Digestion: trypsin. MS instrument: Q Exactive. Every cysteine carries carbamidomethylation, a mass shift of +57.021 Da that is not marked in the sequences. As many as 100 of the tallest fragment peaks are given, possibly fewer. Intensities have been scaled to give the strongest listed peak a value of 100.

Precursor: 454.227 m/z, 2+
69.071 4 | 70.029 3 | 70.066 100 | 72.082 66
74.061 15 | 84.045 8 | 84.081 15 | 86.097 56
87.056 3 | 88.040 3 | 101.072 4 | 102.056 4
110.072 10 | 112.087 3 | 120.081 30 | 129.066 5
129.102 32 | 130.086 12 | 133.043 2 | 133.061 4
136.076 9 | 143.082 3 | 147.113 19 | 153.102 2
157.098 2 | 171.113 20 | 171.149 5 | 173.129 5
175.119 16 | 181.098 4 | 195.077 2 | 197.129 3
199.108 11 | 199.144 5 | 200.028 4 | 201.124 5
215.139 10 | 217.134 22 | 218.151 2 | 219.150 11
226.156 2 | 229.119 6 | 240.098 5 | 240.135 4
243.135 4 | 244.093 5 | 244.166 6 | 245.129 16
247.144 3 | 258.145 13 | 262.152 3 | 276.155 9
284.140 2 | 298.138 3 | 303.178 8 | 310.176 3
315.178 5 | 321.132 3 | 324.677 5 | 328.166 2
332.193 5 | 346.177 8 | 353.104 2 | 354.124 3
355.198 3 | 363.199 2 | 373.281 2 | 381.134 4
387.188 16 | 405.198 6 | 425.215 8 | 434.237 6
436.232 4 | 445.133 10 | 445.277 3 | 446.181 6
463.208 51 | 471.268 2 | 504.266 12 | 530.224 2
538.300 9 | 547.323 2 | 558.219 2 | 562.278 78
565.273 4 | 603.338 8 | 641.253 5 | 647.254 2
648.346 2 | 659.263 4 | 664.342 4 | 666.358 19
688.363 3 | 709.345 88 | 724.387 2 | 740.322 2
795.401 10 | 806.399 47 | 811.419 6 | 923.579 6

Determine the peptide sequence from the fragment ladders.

Since the precursor at m/z 454.227 has charge 2+, its neutral mass is 906.439 Da.

y ladder, read from the C-terminal end, beginning with water plus a proton (19.018):
y1 175.119: +156.101 = R
y? 303.178: +128.059 = perhaps Q, or A + G (order unknown)
y? 463.208: +160.030 = C(+57.02)
y? 562.278: +99.070 = V
y? 709.345: +147.067 = F
y? 806.399: +97.054 = P
Mass difference, last y ion to MH+: 101.05 = T

Stepping through the b ions from the N-terminus, beginning from a proton (1.007):
b2 199.108: +198.101 = perhaps P + T (order unknown)
b3 346.177: +147.069 = F

What the steps support is TPFVC{128.059}R; they leave the rest open.

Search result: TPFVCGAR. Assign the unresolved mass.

GA accounts for the 128.059 gap (calc. 128.059).
The whole peptide comes to 906.438 Da, against 906.439 measured.

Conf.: 99%
Fragment ions:
70.066	Imm-P
72.082	Imm-V
74.061	a1
101.072	internal GA-CO
112.087	Imm-R-NH3
120.081	Imm-F
129.066	internal GA
133.043	Imm-C(cam)
171.113	a2
175.119	y1
181.098	b2-H2O
199.108	b2
217.134	internal PF-CO
219.150	internal FV-CO
245.129	internal PF
247.144	internal FV
303.178	y3
328.166	b3-H2O
346.177	b3
446.181	y4-NH3
463.208	y4
562.278	y5
709.345	y6
806.399	y7